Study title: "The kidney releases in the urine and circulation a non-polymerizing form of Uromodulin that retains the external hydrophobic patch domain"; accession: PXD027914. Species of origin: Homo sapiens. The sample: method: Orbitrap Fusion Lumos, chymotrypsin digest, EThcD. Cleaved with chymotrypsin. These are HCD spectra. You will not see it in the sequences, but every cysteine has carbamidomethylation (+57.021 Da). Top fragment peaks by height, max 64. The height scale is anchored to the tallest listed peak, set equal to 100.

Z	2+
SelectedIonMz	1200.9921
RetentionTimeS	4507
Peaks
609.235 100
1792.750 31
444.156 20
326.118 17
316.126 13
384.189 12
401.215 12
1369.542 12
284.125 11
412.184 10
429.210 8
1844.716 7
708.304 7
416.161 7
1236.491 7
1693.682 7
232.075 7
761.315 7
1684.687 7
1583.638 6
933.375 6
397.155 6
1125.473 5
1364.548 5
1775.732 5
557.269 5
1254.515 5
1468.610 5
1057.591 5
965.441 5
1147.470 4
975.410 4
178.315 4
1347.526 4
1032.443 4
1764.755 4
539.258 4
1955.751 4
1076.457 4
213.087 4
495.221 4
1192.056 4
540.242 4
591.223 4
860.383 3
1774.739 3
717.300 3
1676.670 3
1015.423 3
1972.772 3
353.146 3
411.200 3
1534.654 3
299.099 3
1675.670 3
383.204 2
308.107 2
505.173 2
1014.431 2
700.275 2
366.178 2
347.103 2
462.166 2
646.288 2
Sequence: SGNGIQCTDVDECKEVPDACF (0.99)
Modifications: only the fixed ones
Precursor mass error: +1.2 ppm
Matched intensity: 82%
Cleavages seen: 14 of 20
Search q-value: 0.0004
Fragment ions:
mz,ion
609.235,y5
1792.750,b16
444.156,internal-PDAC
326.118,y2
316.126,b4
401.215,a5
1369.542,y11
284.125,internal-PDA
412.184,b5-NH3
429.210,b5
1844.716,y15
708.304,y6
1693.682,b15
232.075,internal-AC
1684.687,y14
1583.638,y13
933.375,b9
397.155,y3
1125.473,y9
1775.732,b16-NH3
557.269,b6
1254.515,y10
1468.610,y12
965.441,y8
1147.470,b11
1032.443,b10
1764.755,a16
539.258,b6-H2O
1955.751,y16-NH3
213.087,internal-PD
540.242,b6-NH3
591.223,y5-H2O
1774.739,b16-H2O
717.300,b7
1676.670,b15-NH3
1015.423,b10-NH3
1972.772,y16
411.200,b5-H2O
299.099,b4-NH3
1675.670,b15-H2O
308.107,y2-H2O
505.173,internal-QCTD
1014.431,b10-H2O
700.275,b7-NH3
347.103,internal-DAC